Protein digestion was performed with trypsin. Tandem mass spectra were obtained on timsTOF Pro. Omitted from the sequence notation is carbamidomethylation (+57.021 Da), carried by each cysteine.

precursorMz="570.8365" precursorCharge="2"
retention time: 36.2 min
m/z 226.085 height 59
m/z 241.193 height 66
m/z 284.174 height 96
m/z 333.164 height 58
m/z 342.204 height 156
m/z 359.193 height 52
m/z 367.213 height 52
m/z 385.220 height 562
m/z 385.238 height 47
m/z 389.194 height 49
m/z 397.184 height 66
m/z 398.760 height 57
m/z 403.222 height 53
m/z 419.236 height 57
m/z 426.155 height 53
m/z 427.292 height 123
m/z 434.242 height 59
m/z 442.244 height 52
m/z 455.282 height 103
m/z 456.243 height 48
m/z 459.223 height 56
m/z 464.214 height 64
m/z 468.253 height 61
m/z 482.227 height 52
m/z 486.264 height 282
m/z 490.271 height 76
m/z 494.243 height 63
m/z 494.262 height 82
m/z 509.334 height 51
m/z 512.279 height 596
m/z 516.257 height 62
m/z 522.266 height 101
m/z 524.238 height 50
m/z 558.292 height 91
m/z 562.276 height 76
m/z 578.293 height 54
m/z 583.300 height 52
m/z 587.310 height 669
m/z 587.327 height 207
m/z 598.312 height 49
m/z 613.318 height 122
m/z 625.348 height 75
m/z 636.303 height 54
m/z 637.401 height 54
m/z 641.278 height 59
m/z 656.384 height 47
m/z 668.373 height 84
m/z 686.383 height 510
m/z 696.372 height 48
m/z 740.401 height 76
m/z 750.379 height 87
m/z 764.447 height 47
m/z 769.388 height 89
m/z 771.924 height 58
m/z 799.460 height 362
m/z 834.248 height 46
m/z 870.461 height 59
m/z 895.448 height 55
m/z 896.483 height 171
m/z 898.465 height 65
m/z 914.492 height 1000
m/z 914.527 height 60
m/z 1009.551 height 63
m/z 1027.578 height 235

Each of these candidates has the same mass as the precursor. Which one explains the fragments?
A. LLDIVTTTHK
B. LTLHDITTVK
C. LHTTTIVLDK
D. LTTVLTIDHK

A, peptide LLDIVTTTHK. Matches among the b and y ions: 10 for A, 1 for B, 1 for C and 3 for D.

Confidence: 99%
Peak identities: y8 (914.49), y5 (587.31), y3 (385.22), y6 (686.38), y7 (799.46), y4 (486.26), y9 (1027.58), y8-H2O (896.48), b3 (342.20), a4 (427.29), b4 (455.28), y2 (284.17), y6-H2O (668.37), y9-H2O (1009.55), y4-H2O (468.25), b6-H2O (637.40), y3-H2O (367.21)